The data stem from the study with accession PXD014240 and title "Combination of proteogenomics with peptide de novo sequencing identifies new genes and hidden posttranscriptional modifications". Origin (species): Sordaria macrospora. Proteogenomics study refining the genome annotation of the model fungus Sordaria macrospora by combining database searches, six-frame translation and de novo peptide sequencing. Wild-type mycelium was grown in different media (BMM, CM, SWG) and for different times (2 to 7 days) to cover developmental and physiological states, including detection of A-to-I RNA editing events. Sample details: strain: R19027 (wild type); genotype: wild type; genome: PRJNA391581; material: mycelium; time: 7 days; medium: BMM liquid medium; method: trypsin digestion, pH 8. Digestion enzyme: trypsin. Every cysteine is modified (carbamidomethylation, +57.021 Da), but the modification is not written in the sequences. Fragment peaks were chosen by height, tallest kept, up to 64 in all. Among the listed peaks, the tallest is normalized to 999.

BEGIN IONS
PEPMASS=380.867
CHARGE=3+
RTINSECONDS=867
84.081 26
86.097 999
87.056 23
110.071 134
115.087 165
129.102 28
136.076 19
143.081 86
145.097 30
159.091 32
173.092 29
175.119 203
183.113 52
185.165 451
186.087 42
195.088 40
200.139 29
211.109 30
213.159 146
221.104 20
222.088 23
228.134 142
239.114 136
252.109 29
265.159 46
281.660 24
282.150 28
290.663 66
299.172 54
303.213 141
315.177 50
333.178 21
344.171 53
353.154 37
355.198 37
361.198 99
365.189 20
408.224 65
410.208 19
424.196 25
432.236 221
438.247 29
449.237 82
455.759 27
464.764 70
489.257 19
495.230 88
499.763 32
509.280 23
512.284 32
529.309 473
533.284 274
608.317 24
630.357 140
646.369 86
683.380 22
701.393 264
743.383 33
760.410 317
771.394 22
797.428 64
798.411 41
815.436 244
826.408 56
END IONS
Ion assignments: 86.097 is L/I immonium, 760.410 is y6, 533.284 is y4, 432.236 is y3, 175.119 is y1, 115.087 is a2, 228.134 is internal-NI, 239.114 is b5-H2O 2+, 110.071 is H immonium, 361.198 is y2, 495.230 is b5, 143.081 is b2, 646.369 is y5, 449.237 is y7 2+, 344.171 is y2-NH3, 315.177 is y5-NH3 2+, 353.154 is internal-THN, 743.383 is y6-NH3, 159.091 is W immonium, 499.763 is y8 2+, 145.097 is internal-AT-CO, 252.109 is internal-HN, 200.139 is internal-NI-CO, 173.092 is internal-AT, 424.196 is internal-ATHN, 608.317 is b6, 87.056 is N immonium
Rank 1: AATHNITAWR (99%)
Modifications: none; Formula: C50H77N17O14; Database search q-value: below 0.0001; Taxon: Sordaria macrospora; Measured neutral mass: 1139.579 Da; Residues the ladder does not order: none